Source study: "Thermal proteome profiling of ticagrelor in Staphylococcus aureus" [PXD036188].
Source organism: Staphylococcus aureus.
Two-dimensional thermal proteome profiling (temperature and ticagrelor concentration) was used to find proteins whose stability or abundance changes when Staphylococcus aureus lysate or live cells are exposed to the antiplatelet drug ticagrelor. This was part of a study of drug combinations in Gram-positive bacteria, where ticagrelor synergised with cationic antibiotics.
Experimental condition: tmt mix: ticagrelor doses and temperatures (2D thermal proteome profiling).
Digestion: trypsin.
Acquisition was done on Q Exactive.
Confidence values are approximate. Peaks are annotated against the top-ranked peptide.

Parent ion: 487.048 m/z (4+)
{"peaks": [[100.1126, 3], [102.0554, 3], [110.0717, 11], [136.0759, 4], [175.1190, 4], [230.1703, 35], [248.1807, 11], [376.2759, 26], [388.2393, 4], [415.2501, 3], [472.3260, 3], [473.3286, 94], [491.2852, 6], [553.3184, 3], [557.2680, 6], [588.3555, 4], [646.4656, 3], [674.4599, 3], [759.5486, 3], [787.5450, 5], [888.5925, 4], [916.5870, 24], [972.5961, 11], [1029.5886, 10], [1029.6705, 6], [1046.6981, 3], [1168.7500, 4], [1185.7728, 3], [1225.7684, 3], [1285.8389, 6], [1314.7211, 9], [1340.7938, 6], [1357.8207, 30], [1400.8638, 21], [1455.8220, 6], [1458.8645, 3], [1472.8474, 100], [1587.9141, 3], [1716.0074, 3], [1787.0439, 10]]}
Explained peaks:
102.0554 → Imm-E
230.1703 → intact tag
376.2759 → y1
473.3286 → y2
588.3555 → y3
646.4656 → a2
674.4599 → b2
759.5486 → a3
787.5450 → b3
888.5925 → a4
916.5870 → b4
1029.5886 → y7
1029.6705 → b5
1168.7500 → b6-NH3
1185.7728 → b6
1225.7684 → b7-NH3
1340.7938 → b8-NH3
1357.8207 → b8
1455.8220 → b9-NH3
1472.8474 → b9
Candidate sequences:
  (tmt)-SK(tmt)IELRGDDPK(tmt), probability 99%
PTMs: a TMT 6/10/11-plex tag on the N-terminus, a TMT 6/10/11-plex tag on K2 and a TMT 6/10/11-plex tag on K11
Chemical formula: C77[13C]12H152N19[15N]3O25
Calculated monoisotopic mass: 1944.1613 Da
Explained intensity: 74%
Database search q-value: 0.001
Protein: Serine--tRNA ligase (serS, P61083)
Position in protein: 16-26
Measured neutral mass: 1944.163 Da